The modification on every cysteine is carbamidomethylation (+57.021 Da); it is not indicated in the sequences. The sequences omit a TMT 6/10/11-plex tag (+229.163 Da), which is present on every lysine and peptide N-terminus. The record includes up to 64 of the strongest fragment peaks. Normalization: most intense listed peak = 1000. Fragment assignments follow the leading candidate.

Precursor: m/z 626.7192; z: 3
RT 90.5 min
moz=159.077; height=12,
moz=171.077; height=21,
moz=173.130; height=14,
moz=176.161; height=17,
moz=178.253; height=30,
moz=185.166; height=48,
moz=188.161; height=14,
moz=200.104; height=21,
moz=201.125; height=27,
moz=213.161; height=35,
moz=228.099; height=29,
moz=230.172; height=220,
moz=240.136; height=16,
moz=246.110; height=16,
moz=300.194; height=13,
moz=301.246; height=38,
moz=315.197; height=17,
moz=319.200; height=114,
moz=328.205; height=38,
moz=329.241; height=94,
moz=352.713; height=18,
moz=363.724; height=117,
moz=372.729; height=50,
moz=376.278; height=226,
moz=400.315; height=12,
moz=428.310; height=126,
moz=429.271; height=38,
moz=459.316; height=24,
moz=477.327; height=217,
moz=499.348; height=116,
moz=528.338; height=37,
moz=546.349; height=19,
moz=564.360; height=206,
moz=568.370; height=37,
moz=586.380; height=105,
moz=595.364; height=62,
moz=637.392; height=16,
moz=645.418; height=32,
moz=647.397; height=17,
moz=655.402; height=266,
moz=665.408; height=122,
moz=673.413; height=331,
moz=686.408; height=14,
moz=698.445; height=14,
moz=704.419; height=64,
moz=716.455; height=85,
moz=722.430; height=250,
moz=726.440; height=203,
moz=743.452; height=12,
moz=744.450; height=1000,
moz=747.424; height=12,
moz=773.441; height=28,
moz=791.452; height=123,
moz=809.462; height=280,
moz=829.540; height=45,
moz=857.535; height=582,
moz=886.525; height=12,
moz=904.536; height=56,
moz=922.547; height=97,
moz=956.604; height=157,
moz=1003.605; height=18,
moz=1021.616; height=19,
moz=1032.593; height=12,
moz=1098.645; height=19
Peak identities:
m/z 159.077: internal AS
m/z 173.130: internal LS-CO
m/z 185.166: internal IV-CO
m/z 201.125: internal LS
m/z 213.161: internal IV
m/z 228.099: internal ASS-H2O
m/z 230.172: intact tag
m/z 246.110: internal ASS
m/z 300.194: internal VLS
m/z 301.246: a1+
m/z 329.241: b1+
m/z 352.713: y5-H2O++
m/z 376.278: y1+
m/z 400.315: a2+
m/z 428.310: b2+
m/z 459.316: y2-H2O+
m/z 477.327: y2+
m/z 499.348: b3+
m/z 546.349: y3-H2O+
m/z 564.360: y3+
m/z 568.370: b4-H2O+
m/z 586.380: b4+
m/z 645.418: a5+
m/z 647.397: y4-H2O+
m/z 655.402: b5-H2O+
m/z 665.408: y4+
m/z 673.413: b5+
m/z 704.419: y5-H2O+
m/z 716.455: a6+
m/z 722.430: y5+
m/z 726.440: b6-H2O+
m/z 744.450: b6+
m/z 791.452: y6-H2O+
m/z 809.462: y6+
m/z 829.540: a7+
m/z 857.535: b7+
m/z 904.536: y7-H2O+
m/z 922.547: y7+
m/z 956.604: b8+
m/z 1003.605: y8-H2O+
m/z 1021.616: y8+
Best match: VVASSAIVLSGTSTK (prob. 0.99)
Molecular formula: C77[13C]8H150N18[15N]2O26 | Calculated mass: 1877.1239 Da | Matched intensity: 88% | Backbone bonds with an ion: 14 of 14 | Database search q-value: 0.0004 | Protein match: DUF881 domain-containing protein (Dhaf_0148, B8FZD3) | Protein positions: 148-162 | Protein's organism: Desulfitobacterium hafniense | Order taken from the database: none

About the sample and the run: Material from Desulfitobacterium hafniense DCB-2 was analysed. Sample details: strain: DCB-2; material: cells; extract: OFF-Gel peptide fraction; fraction: 12. Proteolysis was carried out with trypsin. Instrument used: Orbitrap Fusion Lumos. Fragmentation used: HCD.